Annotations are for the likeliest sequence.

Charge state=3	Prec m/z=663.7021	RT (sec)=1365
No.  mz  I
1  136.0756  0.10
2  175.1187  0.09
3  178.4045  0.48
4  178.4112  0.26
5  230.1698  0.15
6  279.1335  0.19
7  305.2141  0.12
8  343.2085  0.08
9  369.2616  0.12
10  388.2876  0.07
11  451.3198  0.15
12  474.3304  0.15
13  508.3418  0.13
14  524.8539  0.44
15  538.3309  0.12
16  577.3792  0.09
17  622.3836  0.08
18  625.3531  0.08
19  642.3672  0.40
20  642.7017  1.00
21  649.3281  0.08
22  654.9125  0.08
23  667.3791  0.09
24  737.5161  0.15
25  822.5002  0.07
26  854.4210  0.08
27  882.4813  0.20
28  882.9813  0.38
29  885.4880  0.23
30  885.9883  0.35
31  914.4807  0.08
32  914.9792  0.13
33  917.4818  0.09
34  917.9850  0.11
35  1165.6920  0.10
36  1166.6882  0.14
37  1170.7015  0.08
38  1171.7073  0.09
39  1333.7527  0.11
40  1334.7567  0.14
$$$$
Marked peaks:
mz,ion
175.1187,y1 +R
343.2085,y3 +PA
1333.7527,y9
667.3791,y9 2+
642.3672,prec-CH4SO 3+
305.2141,cleaved tag
1334.7567,y9 isotope
Interpretation: (+304.21)-GM(+15.99)FPGEQFK(+304.21)PAR
Confidence in the match: fairly confident, 90%
Modifications: a TMTpro tag on the N-terminus, oxidation on M2 and a TMTpro tag on K9 | Elemental formula: C78[13C]14H143N19[15N]4O23S | Calculated mass: 1988.0799 Da | Matched intensity: 15% | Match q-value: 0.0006 | Source protein: 1-acyl-sn-glycerol-3-phosphate acyltransferase gamma (AGPAT3, Q9NRZ7) | Species: Homo sapiens | Observed mass: 1988.084 Da

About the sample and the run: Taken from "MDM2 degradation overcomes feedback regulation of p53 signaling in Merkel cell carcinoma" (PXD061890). The sample under study is from Homo sapiens. The peptides result from digestion with trypsin. Fragment spectra were generated by HCD and measured on Orbitrap Fusion Lumos.